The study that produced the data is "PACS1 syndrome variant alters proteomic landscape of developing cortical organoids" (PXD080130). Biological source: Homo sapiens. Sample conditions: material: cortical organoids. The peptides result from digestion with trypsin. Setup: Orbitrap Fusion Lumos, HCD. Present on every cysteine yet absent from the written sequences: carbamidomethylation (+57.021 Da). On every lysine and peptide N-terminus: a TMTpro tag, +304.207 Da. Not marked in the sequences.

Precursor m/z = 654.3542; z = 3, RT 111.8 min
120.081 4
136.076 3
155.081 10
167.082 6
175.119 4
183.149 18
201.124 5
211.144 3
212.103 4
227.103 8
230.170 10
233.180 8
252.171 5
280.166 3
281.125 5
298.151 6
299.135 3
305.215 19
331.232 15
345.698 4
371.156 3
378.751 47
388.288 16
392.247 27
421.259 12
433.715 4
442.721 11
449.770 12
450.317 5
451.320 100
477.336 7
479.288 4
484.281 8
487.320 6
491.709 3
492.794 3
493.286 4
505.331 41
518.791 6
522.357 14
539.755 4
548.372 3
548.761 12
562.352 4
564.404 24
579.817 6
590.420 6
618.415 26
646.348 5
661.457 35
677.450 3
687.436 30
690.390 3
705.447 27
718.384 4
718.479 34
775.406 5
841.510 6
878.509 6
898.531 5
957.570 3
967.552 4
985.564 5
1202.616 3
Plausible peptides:
- SILS[Phospho]PGGSCGPIK	0.90
- SILSPGGS[Phospho]CGPIK	0.05
Too few site-determining ions to place the modification firmly.
Elemental formula: C70[13C]14H144N17[15N]4O27PS | Precursor error: +2.9 ppm | Matched intensity: 60% | From protein: General transcription factor II-I (GTF2I, P78347) | Position in protein: 207-219 | Taxon: Homo sapiens | Neutral mass: 1960.041 Da | Order not shown by the fragments: S4-S8
Assignments for the leading candidate: 155.08 int. PG | 183.15 int. PI-28 | 211.14 int. PI | 212.10 int. PGG | 299.14 int. PGGS | 305.22 cleaved tag | 331.23 y3^2 | 392.25 b1 | 451.32 y1 | 477.34 a2 | 487.32 b2-18 | 505.33 b2 | 564.40 y2 | 579.82 y9-18^2 | 590.42 a3 | 618.42 b3 | 661.46 y3 | 687.44 b4-98 | 718.48 y4 | 841.51 b6-98 | 878.51 y5 | 898.53 b7-98 | 985.56 b8-98 | 1202.62 b10-98